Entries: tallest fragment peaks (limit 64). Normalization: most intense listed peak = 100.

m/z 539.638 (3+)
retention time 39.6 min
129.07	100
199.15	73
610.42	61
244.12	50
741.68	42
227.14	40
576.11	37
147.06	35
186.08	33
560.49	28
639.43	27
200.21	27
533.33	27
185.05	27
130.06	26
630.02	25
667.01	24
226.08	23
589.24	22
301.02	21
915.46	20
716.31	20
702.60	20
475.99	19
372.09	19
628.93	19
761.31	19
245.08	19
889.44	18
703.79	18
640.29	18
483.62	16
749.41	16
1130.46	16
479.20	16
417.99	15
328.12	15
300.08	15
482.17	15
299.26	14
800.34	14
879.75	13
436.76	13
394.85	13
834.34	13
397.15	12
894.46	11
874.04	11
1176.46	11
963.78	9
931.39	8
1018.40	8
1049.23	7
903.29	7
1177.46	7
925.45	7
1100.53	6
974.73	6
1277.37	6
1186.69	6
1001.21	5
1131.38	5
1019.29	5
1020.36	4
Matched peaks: 147.06 (y1), 244.12 (y2), 372.09 (y3), 761.31 (y6), 889.44 (y7), 1018.40 (y8), 560.49 (y9++), 1176.46 (y10), 589.24 (y10++), 1277.37 (y11), 639.43 (y11++), 227.14 (b2), 129.07 (y1-H2O), 226.08 (y2-H2O), 482.17 (y4-H2O), 1100.53 (b10-NH3), 199.15 (a2), 1019.29 (y8 isotope), 1177.46 (y10 isotope)
Top hit: LLLTGTEQFNQKPK
P(correct): 70%
Competing matches: LLITGTEQFNQKPK (25%)
Leucine and isoleucine cannot be told apart here.
Measured neutral mass: 1615.892 Da

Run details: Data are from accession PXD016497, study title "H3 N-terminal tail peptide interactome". The origin of the sample is Xenopus laevis. Proteolysis was carried out with trypsin. The instrument in this experiment was Orbitrap Fusion; ions were fragmented by HCD. MS2 resolution: low (0.5 m/z tolerance).